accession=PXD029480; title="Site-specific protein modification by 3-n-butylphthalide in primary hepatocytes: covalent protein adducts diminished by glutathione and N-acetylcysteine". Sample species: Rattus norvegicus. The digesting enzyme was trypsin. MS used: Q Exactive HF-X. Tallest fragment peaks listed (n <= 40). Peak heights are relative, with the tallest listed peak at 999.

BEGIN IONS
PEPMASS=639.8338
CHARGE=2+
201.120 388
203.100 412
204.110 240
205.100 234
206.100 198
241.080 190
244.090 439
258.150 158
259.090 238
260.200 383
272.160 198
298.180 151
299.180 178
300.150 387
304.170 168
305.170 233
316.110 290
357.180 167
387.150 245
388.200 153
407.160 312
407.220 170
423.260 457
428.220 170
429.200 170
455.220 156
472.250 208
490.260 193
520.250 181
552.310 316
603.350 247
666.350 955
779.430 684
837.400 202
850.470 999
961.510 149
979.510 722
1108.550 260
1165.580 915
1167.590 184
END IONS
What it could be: {"LGEEALNEYLK": 0.99}
Formula: C57H91N13O20
Monoisotopic mass: 1277.6503 Da
Matched intensity: 59%
From protein: 10-formyltetrahydrofolate dehydrogenase (Aldh1l2, A0A8I5ZRH3)
Location: 905-915
Observed mass: 1277.653 Da
Residues whose order the peaks leave open: L10-K11
Labelled peaks:
m/z 260.200: y2
m/z 272.160: a3
m/z 300.150: b3
m/z 357.180: LNE internal
m/z 387.150: GEEA internal
m/z 407.160: NEY internal
m/z 423.260: y3
m/z 429.200: b4
m/z 490.260: y8^2+
m/z 552.310: y4
m/z 666.350: y5
m/z 779.430: y6
m/z 850.470: y7
m/z 961.510: y8-H2O
m/z 979.510: y8
m/z 1108.550: y9
m/z 1165.580: y10